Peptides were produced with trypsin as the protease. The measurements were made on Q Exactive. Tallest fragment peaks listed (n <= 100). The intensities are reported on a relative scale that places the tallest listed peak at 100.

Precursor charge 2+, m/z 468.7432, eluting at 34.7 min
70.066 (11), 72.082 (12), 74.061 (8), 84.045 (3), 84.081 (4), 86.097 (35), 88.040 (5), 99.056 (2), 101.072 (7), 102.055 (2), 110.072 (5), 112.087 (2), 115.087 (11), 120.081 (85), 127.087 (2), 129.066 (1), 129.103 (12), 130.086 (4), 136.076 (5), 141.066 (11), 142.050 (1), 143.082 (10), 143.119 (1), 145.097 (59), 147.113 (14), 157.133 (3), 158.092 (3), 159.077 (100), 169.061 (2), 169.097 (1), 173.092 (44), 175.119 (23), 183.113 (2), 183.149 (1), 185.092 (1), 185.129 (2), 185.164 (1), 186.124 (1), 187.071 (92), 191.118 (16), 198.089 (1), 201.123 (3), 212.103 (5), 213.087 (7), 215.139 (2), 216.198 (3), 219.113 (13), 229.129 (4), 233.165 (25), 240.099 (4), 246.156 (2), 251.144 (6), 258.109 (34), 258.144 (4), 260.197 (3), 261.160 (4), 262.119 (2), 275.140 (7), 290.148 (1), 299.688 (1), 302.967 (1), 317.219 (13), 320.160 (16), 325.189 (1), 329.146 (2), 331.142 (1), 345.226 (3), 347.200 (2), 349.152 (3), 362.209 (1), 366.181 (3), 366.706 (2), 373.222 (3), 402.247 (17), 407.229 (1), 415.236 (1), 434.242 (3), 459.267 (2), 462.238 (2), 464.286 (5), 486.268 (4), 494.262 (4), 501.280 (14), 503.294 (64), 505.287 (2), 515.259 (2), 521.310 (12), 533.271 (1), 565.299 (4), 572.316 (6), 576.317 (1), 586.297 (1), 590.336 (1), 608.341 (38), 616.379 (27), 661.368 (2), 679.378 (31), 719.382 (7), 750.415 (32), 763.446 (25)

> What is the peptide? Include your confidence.
DAAASGFGLK (confidence 99%)

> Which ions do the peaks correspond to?
mz,ion
159.077,a2
187.071,b2
120.081,Imm-F
608.341,y6
86.097,Imm-L/I
258.109,b3
750.415,y8
679.378,y7
147.113,y1
317.219,y3
129.103,y1-H2O
521.310,y5
115.087,AA-CO internal
143.082,AA internal
88.040,a1
464.286,y4
84.081,Imm-K-NH3
130.086,y1-NH3
261.160,y5 2+
240.099,b3-H2O
260.197,y2
349.152,SGFG internal
169.061,b2-H2O
366.706,y8-H2O 2+
661.368,y7-H2O
329.146,b4
262.119,GFG internal
590.336,y6-H2O
Likely co-fragmented peptide: TAFITGVAR, 2+, precursor 468.27. Ions: b2 173.092, y1 175.119, y2 246.156, b3 320.160, y3 345.226, y4 402.247, y5 503.294, y6 616.379, y7 763.446